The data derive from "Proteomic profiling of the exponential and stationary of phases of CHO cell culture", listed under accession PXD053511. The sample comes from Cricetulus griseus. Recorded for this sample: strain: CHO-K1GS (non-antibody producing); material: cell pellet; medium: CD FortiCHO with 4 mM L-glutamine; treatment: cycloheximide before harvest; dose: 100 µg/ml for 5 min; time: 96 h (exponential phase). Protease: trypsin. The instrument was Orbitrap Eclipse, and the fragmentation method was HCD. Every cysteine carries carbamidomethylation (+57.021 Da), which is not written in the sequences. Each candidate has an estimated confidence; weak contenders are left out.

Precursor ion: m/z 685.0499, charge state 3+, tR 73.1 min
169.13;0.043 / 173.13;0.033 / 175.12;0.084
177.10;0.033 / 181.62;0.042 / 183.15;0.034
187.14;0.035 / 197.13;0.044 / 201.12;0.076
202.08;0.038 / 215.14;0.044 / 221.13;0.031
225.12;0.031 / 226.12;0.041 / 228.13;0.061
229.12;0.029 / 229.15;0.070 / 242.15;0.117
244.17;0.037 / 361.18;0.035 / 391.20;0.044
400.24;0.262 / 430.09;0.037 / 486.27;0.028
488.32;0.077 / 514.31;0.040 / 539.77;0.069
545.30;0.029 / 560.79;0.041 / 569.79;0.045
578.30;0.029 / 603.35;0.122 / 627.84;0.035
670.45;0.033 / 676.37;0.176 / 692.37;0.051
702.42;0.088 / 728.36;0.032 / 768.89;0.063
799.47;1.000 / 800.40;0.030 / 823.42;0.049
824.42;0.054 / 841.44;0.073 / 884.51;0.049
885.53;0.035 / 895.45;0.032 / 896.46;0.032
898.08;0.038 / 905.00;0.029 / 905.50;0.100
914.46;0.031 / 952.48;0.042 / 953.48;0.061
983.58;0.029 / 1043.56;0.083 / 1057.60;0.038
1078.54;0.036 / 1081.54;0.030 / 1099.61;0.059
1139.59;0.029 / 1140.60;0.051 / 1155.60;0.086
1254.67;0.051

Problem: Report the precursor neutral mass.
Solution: 2052.128 Da [(m/z − 1.00728) × 3].

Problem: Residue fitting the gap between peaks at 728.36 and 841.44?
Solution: Spacing 113.08 -> leucine or isoleucine (L/I), residue mass 113.08.

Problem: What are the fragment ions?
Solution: y(1) +R at 175.12 | y(4) +SLI at 488.32 | y(5) +D at 603.35 | y(6) +V at 702.42 | y(7) +P at 799.47 | y(7)(2+) at 400.24 | y(10) +SNV at 1099.61 | b(2) +LQ at 242.15 | b(6) at 728.36 | b(7) +I at 841.44 | b(10) +ISN at 1155.60 | b(10)(2+) at 578.30 | b(11) +V at 1254.67 | b(11)(2+) at 627.84 | b(2)-NH3 at 225.12 | b(7)-NH3 at 824.42 | b(10)-NH3(2+) at 569.79 | VP-CO internal at 169.13 | IS-CO internal at 173.13 | VP internal at 197.13 | IS internal at 201.12 | SN internal at 202.08

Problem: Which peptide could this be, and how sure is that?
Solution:
1. LQNEDKIISNVPVDSLIR - 0.99

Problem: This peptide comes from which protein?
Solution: Tyrosine-protein kinase BAZ1B (Baz1b, A0A8C2QBZ6), residues 226 to 243.

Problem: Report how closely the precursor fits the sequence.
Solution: Expected m/z 685.0478; deviation +3.1 ppm.